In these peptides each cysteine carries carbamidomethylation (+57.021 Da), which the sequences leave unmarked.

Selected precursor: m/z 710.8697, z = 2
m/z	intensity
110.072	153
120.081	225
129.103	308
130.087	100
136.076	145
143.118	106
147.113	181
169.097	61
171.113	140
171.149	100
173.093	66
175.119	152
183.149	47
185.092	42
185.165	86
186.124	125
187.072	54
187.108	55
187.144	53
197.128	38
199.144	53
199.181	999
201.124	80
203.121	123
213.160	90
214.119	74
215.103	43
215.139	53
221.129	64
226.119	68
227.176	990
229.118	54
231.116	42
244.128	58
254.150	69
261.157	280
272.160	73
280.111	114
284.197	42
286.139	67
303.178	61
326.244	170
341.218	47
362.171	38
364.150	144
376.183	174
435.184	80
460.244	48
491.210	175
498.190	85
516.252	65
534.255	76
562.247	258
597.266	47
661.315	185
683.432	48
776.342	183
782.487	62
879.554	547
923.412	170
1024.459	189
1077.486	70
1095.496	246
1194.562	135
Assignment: LLVATFDVADDNK
Posterior probability: 99%
Modified residues: none
Elemental formula: C63H101N15O22
Calculated monoisotopic mass: 1419.7246 Da
Intensity explained: 69%
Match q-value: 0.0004
Interpreted peaks:
| m/z | ion |
|---|---|
| 120.08 | immonium F |
| 129.10 | y1-H2O |
| 130.09 | y1-NH3 |
| 143.12 | internal VA-CO |
| 147.11 | y1 |
| 171.11 | internal VA |
| 173.09 | internal AT |
| 185.17 | internal LV-CO |
| 187.07 | internal AD |
| 187.11 | internal DV-CO |
| 199.18 | a2 |
| 213.16 | internal LV |
| 215.10 | internal DV |
| 227.18 | b2 |
| 244.13 | y2-NH3 |
| 254.15 | internal VAT-H2O |
| 261.16 | y2 |
| 272.16 | internal VAT |
| 284.20 | internal LVA |
| 286.14 | internal DVA |
| 326.24 | b3 |
| 362.17 | internal FDV |
| 364.15 | internal TFD |
| 376.18 | y3 |
| 491.21 | y4 |
| 562.25 | y5 |
| 661.32 | y6 |
| 776.34 | y7 |
| 923.41 | y8 |
| 1024.46 | y9 |
| 1077.49 | y10-H2O |
| 1095.50 | y10 |
| 1194.56 | y11 |

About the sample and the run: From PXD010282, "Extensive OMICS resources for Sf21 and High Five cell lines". The study's record names Spodoptera frugiperda and Trichoplusia ni. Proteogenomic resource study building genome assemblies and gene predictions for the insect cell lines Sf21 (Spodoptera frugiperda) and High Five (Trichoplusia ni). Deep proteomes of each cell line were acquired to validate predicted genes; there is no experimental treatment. Sample conditions: strain: Sf21; material: cells; extract: tryptic peptides, high pH reversed-phase prefractionated; method: MaxQuant Andromeda peak list, HCD FTMS. Cleaved with trypsin. The peak lists were processed by MaxQuant, which moves fragments of known charge to their 1+ m/z.